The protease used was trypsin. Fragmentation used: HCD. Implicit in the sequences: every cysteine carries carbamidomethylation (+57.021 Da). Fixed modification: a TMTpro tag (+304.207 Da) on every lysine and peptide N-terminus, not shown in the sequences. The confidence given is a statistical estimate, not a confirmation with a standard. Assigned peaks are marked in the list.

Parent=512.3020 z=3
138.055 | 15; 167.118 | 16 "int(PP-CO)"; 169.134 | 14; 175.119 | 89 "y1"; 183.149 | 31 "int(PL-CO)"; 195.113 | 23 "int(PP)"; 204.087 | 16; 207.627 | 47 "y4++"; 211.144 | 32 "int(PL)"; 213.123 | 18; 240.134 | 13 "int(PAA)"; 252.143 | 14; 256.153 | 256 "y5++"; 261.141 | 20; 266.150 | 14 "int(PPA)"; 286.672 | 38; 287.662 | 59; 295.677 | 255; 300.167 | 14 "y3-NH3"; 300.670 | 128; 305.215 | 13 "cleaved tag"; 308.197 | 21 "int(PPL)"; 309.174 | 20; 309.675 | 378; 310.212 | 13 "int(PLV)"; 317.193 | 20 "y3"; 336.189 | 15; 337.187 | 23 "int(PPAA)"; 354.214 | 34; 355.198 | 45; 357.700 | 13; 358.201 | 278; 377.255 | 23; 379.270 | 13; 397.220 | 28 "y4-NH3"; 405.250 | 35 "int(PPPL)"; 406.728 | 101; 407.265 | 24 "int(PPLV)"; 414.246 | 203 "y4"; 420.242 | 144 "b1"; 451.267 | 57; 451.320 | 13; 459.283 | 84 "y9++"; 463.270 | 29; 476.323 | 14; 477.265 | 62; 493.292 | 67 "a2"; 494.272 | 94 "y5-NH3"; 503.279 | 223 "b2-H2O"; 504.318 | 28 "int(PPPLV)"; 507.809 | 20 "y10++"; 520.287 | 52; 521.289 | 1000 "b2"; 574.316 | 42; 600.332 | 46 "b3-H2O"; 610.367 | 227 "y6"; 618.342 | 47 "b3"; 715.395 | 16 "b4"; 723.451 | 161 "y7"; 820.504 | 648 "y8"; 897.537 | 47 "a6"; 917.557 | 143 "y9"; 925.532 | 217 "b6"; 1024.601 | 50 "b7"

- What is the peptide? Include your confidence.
  DTPPPLVPPAAR
Est. probability: 0.99
Alternatives: none

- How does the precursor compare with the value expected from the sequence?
  The m/z should be 512.3019 in theory, so the error is +0.1 ppm.

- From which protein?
  Methylosome protein WDR77 (Wdr77, Q99J09), residues 4 to 15.

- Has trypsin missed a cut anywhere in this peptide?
  Count: 0.

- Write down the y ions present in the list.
  y1, y3, y4, y5, y6, y7, y8, y9 and y10.